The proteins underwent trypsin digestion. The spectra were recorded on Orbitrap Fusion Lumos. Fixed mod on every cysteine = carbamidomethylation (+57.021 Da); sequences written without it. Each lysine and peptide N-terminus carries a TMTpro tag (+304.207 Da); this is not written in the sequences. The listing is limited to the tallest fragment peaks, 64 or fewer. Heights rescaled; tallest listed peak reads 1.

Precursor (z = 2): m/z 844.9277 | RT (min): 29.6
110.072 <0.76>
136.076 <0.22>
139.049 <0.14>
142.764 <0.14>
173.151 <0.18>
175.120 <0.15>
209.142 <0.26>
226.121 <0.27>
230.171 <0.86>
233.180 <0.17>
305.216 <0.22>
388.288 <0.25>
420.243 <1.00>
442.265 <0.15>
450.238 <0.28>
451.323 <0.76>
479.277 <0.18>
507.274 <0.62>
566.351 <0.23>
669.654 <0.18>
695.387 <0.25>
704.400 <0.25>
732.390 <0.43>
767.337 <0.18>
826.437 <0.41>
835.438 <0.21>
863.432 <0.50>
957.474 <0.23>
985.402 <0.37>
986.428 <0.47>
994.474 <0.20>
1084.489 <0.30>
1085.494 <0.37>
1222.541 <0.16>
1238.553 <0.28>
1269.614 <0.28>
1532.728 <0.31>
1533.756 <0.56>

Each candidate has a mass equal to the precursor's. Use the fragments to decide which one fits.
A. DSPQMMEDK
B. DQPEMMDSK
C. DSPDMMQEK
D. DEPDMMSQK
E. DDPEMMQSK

The answer is A. Looking at matched b and y ions, we get 12 for A, 4 for B, 5 for C, 4 for D and 4 for E.

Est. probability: 0.99
Fragment ions: internal-PQ = 226.121, tag ion = 305.216, b1 = 420.243, y1 = 451.323, a2 = 479.277, b2 = 507.274, y2 = 566.351, y3 = 695.387, b4 = 732.390, y4 = 826.437, a5 = 835.438, b5 = 863.432, y5 = 957.474, b6 = 994.474, b8 = 1238.553, y8 = 1269.614